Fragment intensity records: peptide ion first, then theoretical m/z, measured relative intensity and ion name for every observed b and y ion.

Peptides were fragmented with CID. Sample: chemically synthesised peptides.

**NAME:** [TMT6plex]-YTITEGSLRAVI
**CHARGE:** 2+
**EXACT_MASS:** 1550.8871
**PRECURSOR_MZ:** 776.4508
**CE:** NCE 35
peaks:
1) [1321.731,3] b10
2) [1250.694,1] b9
3) [1159.668,29] y11
4) [1094.593,4] b8
5) [1058.620,14] y10
6) [981.509,12] b7
7) [945.536,24] y9
8) [894.477,6] b6
9) [844.489,9] y8
10) [837.456,27] b5
11) [715.446,46] y7
12) [710.904,100] b11^2+
13) [708.413,15] b4
14) [661.369,67] b10^2+
15) [658.425,8] y6
16) [625.851,42] b9^2+
17) [607.365,14] b3
18) [571.393,5] y5
19) [529.814,2] y10^2+
20) [494.281,11] b2
21) [458.309,3] y4
22) [393.234,11] b1

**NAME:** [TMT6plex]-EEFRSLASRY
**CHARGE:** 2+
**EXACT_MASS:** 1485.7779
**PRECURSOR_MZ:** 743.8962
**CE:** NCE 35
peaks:
1) [1149.610,4] b8
2) [1128.580,4] y9
3) [1062.578,4] b7
4) [999.537,15] y8
5) [991.541,1] b6
6) [878.457,1] b5
7) [852.469,1] y7
8) [791.425,8] b4
9) [696.367,14] y6
10) [653.359,100] b9^2+
11) [635.324,4] b3
12) [609.336,5] y5
13) [575.309,6] b8^2+
14) [564.793,18] y9^2+
15) [531.793,3] b7^2+
16) [500.272,17] y8^2+
17) [496.251,4] y4
18) [488.255,22] b2
19) [425.214,1] y3
20) [359.213,12] b1

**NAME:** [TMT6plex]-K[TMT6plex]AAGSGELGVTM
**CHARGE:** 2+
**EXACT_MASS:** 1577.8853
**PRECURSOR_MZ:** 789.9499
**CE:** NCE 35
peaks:
1) [1328.794,4] b10
2) [1229.725,4] b9
3) [1172.704,4] b8
4) [1059.620,9] b7
5) [930.577,4] b6
6) [873.556,4] b5
7) [729.502,7] b3
8) [715.424,55] b11^2+
9) [706.344,16] y7
10) [664.901,53] b10^2+
11) [658.465,27] b2
12) [649.323,4] y6
13) [615.366,100] b9^2+
14) [587.428,33] b1
15) [530.314,20] b7^2+

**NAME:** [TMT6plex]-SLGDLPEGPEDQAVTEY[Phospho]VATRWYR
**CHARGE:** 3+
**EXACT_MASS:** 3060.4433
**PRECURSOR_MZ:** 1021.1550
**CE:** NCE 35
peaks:
1) [1867.912,3] b16
2) [1738.870,1] b15
3) [1722.800,3] y13
4) [1637.822,7] b14
5) [1594.741,3] y12
6) [1538.754,5] b13
7) [1523.704,6] y11
8) [1467.716,4] b12
9) [1444.173,9] b23^2+
10) [1424.636,17] y10
11) [1373.131,3] y23^2+
12) [1362.641,7] b22^2+
13) [1339.658,30] b11
14) [1323.588,7] y9
15) [1316.589,6] y22^2+
16) [1288.079,3] y21^2+
17) [1269.602,21] b21^2+
18) [1230.565,46] y20^2+
19) [1224.631,12] b10
20) [1194.546,11] y8
21) [1174.023,18] y19^2+
22) [1125.497,25] y18^2+
23) [1095.588,2] b9
24) [1060.975,52] y17^2+
25) [1032.465,4] y16^2+
26) [998.536,20] b8
27) [983.938,13] y15^2+
28) [951.516,9] y7
29) [941.514,45] b7
30) [919.417,12] y14^2+
31) [861.904,7] y13^2+
32) [852.448,6] y6
33) [812.472,11] b6
34) [797.874,8] y12^2+
35) [781.410,6] y5
36) [762.356,12] y11^2+
37) [715.419,51] b5
38) [712.822,13] y10^2+
39) [680.363,4] y4
40) [662.298,3] y9^2+
41) [602.335,100] b4
42) [597.776,6] y8^2+
43) [524.262,16] y3
44) [487.308,5] b3
45) [476.262,7] y7^2+
46) [430.286,6] b2
47) [426.727,7] y6^2+
48) [391.209,3] y5^2+
49) [338.182,3] y2
50) [317.202,4] b1

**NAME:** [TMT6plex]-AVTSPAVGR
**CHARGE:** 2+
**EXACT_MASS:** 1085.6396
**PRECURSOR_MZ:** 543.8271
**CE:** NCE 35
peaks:
1) [912.535,44] b8
2) [855.514,67] b7
3) [786.447,93] y8
4) [756.445,94] b6
5) [687.378,100] y7
6) [685.408,1] b5
7) [588.355,58] b4
8) [586.331,32] y6
9) [501.323,33] b3
10) [499.299,41] y5
11) [402.246,4] y4
12) [400.276,71] b2
13) [393.727,1] y8^2+
14) [344.193,2] y7^2+
15) [331.209,9] y3
16) [301.207,85] b1
17) [232.140,5] y2
18) [201.627,1] y4^2+
19) [175.119,22] y1

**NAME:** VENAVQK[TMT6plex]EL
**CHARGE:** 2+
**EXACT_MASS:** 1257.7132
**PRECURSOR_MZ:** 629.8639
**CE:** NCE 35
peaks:
1) [1030.609,7] y7
2) [998.583,13] b7
3) [916.567,9] y6
4) [845.529,36] y5
5) [746.461,100] y4
6) [641.325,7] b6
7) [618.402,41] y3
8) [580.330,9] y8^2+
9) [564.317,88] b8^2+
10) [515.808,25] y7^2+
11) [513.267,36] b5
12) [499.795,44] b7^2+
13) [458.787,9] y6^2+
14) [423.268,3] y5^2+
15) [414.198,24] b4
16) [343.161,11] b3
17) [261.145,2] y2
18) [229.118,5] b2

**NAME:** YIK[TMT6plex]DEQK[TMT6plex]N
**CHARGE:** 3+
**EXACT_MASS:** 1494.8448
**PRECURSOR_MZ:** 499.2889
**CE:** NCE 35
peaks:
1) [878.482,4] b5
2) [749.440,8] b4
3) [682.403,8] b7^2+
4) [634.413,8] b3
5) [618.377,23] y3
6) [610.356,46] y6^2+
7) [490.319,100] y2
8) [439.745,23] b5^2+
9) [375.223,8] b4^2+
10) [374.214,8] y4^2+
11) [317.710,4] b3^2+
12) [245.663,4] y2^2+

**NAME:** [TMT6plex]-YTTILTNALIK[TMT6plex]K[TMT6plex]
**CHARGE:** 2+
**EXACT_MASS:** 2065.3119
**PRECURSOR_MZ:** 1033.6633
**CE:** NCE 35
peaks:
1) [1691.051,50] b11
2) [1674.093,31] y11
3) [1573.045,12] y10
4) [1471.998,19] y9
5) [1358.914,94] y8
6) [1333.793,44] b10
7) [1245.829,94] y7
8) [1220.709,62] b9
9) [1144.782,38] y6
10) [1107.625,50] b8
11) [1036.588,12] b7
12) [959.702,38] y4
13) [922.545,38] b6
14) [846.618,100] y3
15) [846.029,25] b11^2+
16) [837.550,19] y11^2+
17) [821.497,94] b5
18) [787.026,25] y10^2+
19) [736.502,12] y9^2+
20) [733.534,100] y2
21) [708.413,81] b4
22) [623.418,6] y7^2+
23) [595.329,44] b3
24) [494.281,19] b2
25) [393.234,25] b1
26) [376.276,56] y1

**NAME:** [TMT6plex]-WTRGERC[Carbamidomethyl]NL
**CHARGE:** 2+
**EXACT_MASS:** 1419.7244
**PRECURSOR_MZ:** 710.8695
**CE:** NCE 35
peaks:
1) [1175.594,1] b7
2) [1015.563,1] b6
3) [1005.489,1] y8
4) [904.442,1] y7
5) [859.462,21] b5
6) [748.341,10] y6
7) [730.420,3] b4
8) [691.319,3] y5
9) [673.398,9] b3
10) [645.322,100] b8^2+
11) [588.301,4] b7^2+
12) [562.277,21] y4
13) [517.297,2] b2
14) [508.285,16] b6^2+
15) [430.235,2] b5^2+
16) [416.250,4] b1

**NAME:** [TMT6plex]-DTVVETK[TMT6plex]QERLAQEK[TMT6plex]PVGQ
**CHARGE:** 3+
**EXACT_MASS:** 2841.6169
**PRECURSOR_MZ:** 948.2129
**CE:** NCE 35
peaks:
1) [1829.053,2] b12
2) [1488.831,20] b9
3) [1359.788,9] b8
4) [1354.800,11] y10
5) [1348.781,4] b18^2+
6) [1270.736,20] b16^2+
7) [1249.721,100] y18^2+
8) [1231.730,9] b7
9) [1222.210,39] b15^2+
10) [1198.699,41] y9
11) [1149.663,48] y16^2+
12) [1100.129,26] y15^2+
13) [1085.615,22] y8
14) [1043.581,89] b14^2+
15) [1035.607,93] y14^2+
16) [1014.578,15] y7
17) [985.083,17] y13^2+
18) [979.060,30] b13^2+
19) [915.030,17] b12^2+
20) [886.520,20] y6
21) [879.512,17] b11^2+
22) [874.472,30] b6
23) [822.970,26] b10^2+
24) [806.454,24] y12^2+
25) [773.424,48] b5
26) [757.477,85] y5
27) [744.919,13] b9^2+
28) [742.425,9] y11^2+
29) [680.398,7] b8^2+
30) [677.904,33] y10^2+
31) [644.382,28] b4
32) [616.369,11] b7^2+
33) [545.313,33] b3
34) [446.245,22] b2
35) [400.219,15] y4
36) [345.197,22] b1

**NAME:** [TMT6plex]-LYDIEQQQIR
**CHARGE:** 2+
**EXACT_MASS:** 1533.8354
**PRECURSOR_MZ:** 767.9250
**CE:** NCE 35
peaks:
1) [1360.731,8] b9
2) [1247.647,8] b8
3) [1192.596,29] y9
4) [1119.588,7] b7
5) [1029.532,14] y8
6) [991.530,11] b6
7) [914.505,82] y7
8) [863.471,30] b5
9) [801.421,11] y6
10) [734.429,14] b4
11) [672.379,27] y5
12) [621.345,100] b3
13) [544.320,4] y4
14) [506.318,12] b2
15) [416.262,2] y3
16) [343.254,17] b1
17) [288.203,1] y2